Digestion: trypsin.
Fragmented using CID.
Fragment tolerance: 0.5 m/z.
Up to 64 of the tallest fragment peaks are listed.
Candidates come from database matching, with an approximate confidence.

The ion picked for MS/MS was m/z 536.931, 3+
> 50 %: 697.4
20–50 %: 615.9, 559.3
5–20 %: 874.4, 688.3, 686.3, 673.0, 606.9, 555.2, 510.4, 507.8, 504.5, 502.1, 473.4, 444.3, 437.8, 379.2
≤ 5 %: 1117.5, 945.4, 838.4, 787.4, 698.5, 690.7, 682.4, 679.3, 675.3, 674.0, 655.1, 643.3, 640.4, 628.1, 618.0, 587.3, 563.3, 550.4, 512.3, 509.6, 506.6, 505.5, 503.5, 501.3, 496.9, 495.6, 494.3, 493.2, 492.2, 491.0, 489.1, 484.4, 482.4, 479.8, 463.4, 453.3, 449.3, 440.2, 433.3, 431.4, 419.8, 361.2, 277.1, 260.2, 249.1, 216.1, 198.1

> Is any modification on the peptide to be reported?
Reportable modification: yes; carbamidomethylation on H12.

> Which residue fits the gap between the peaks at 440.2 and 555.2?
They sit 115.0 apart, and that matches aspartate (D) (residue mass 115.0).

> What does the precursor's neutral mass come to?
1607.771 Da, the result of (m/z minus 1.00728) times 3.

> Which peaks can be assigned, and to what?
  697.4 y12++
  615.9 y11++
  559.3 y10++
  473.4 y8++
  688.3 y12-H2O++
  555.2 y4
  874.4 y7
  686.3 y5
  379.2 b3
  437.8 y7++
  216.1 b2
  440.2 y3
  492.2 b4
  361.2 b3-H2O
  787.4 y6
  563.3 b5
  945.4 y8
  682.4 b12++
  493.2 b4 13C
  1117.5 y10

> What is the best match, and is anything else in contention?
#1 SKYLATASTMDH(cam)AR | 85%

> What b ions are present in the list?
b2, b3, b4, b5 and b12.

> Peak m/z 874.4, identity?
m/z 874.4 represents y7, namely the last 7 residues (STMDHAR), charge 1+.

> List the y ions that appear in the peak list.
y3, y4, y5, y6, y7, y8, y10, y11 and y12.

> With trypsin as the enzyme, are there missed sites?
The chain stayed uncut after K2, which makes 1.